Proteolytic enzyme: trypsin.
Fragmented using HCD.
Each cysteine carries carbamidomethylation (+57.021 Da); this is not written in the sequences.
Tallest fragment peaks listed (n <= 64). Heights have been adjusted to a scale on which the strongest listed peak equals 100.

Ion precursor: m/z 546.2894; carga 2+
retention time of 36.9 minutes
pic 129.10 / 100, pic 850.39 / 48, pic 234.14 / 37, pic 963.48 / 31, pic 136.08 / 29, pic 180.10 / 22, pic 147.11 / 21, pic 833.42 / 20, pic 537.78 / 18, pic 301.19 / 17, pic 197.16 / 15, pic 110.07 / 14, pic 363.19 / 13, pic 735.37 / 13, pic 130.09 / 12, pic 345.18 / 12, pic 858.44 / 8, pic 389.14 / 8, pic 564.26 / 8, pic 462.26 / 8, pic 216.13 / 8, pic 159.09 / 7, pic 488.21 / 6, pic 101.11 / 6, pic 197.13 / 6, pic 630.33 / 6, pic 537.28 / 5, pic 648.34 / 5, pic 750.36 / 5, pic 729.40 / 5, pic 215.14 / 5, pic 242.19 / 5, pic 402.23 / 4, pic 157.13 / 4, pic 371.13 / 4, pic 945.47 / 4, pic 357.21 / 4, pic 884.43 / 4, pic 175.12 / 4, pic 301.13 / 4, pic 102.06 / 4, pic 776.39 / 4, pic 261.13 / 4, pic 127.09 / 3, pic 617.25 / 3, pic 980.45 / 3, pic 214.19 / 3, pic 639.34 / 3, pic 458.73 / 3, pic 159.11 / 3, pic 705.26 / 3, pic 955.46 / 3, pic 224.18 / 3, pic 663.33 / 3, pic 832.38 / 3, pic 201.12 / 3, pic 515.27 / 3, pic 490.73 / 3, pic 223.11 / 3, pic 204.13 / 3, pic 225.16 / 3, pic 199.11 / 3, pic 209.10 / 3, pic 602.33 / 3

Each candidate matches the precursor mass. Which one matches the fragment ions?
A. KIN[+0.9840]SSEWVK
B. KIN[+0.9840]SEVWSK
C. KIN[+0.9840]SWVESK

C, sequence KIN[+0.9840]SWVESK.

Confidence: 99%
What each peak is: y1 at 147.11 | y2 at 234.14 | y3 at 363.19 | y4 at 462.26 | y5 at 648.34 | y6 at 735.37 | y7 at 850.39 | y8 at 963.48 | b2 at 242.19 | b3 at 357.21 | b5 at 630.33 | b6 at 729.40 | b7 at 858.44 | b8 at 945.47 | y1-18 at 129.10 | y1-17 at 130.09 | y2-18 at 216.13 | y3-18 at 345.18 | y7-18 at 832.38 | b2-18 at 224.18 | b2-17 at 225.16 | a1 at 101.11 | a2 at 214.19 | a5 at 602.33 | p-18(2+) at 537.28 | p-17(2+) at 537.78 | N[+0.9840]SW-18 internal at 371.13 | N[+0.9840]SW internal at 389.14 | N[+0.9840]SWV internal at 488.21 | imm E at 102.06 | imm W at 159.09